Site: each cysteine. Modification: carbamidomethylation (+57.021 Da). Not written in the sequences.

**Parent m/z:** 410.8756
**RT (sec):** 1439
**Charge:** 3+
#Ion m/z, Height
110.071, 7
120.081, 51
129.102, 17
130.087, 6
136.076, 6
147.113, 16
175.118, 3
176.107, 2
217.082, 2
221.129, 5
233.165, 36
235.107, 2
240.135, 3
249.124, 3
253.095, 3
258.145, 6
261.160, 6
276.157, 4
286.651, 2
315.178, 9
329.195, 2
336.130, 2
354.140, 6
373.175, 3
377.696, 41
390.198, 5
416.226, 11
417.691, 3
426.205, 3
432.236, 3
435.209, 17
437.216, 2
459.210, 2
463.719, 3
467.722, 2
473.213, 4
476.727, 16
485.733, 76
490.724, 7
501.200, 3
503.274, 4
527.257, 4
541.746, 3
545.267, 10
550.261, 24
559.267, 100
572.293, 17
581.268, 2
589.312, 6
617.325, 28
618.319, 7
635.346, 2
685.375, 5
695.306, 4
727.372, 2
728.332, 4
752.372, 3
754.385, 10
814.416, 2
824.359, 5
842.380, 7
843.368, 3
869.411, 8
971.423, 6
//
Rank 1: LFTDHGGLNEK
Match confidence: near certain
Calculated monoisotopic mass: 1229.6041 Da
Precursor mass error: +0.7 ppm
Explained intensity: 76%
Bond coverage: 9 of 10
Order taken from the database: none
Explained peaks: 110.071 -> imm H | 120.081 -> imm F | 129.102 -> y1-H2O | 130.087 -> y1-NH3 | 147.113 -> y1 | 217.082 -> TD internal | 221.129 -> FT-CO internal | 233.165 -> a2 | 249.124 -> FT internal | 253.095 -> DH internal | 258.145 -> y2-H2O | 261.160 -> b2 | 276.157 -> y2 | 336.130 -> TDH-H2O internal | 354.140 -> TDH internal | 373.175 -> y3-NH3 | 377.696 -> y7²⁺ | 390.198 -> y3 | 426.205 -> y8-H2O²⁺ | 435.209 -> y8²⁺ | 476.727 -> y9-H2O²⁺ | 485.733 -> y9²⁺ | 550.261 -> y10-H2O²⁺ | 559.267 -> y10²⁺ | 617.325 -> y6 | 728.332 -> b7 | 754.385 -> y7 | 869.411 -> y8

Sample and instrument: The sample: run type: standard. The technique used to fragment the peptides was HCD. These are synthetic peptides, not a digest.